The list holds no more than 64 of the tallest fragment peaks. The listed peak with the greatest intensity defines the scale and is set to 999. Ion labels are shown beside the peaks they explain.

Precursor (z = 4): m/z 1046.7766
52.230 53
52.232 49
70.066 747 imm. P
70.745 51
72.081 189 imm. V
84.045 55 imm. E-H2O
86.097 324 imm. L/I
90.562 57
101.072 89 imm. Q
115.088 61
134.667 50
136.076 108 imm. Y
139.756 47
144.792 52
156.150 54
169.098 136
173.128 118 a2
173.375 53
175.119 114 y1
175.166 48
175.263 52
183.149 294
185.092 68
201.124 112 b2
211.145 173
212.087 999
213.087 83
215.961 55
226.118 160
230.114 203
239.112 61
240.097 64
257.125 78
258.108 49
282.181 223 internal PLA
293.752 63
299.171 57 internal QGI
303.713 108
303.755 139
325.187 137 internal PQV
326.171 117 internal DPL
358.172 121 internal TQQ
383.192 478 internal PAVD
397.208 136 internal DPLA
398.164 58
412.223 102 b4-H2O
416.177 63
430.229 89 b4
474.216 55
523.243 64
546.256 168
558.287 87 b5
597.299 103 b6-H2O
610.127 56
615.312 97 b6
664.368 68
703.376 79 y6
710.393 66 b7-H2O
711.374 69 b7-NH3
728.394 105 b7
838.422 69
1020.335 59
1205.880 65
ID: SLTQQGIYPAVDPLASTSSALDPQVVGQEHYEVATEVQR [0.60]
Measured neutral mass: 4183.077 Da

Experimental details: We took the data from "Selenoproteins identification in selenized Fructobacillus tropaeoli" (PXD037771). The sample material stems from Fructobacillus tropaeoli. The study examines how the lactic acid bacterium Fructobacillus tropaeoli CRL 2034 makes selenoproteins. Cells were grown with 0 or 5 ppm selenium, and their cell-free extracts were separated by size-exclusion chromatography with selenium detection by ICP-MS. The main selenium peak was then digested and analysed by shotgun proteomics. Experimental condition: strain: CRL 2034; material: cell-free extract; medium: MRSf; time: 24 h growth; extract: size-exclusion chromatography selenium peak fraction, trypsin digest. Digested with trypsin. For these measurements the instrument was Q Exactive HF and fragmentation was done by HCD.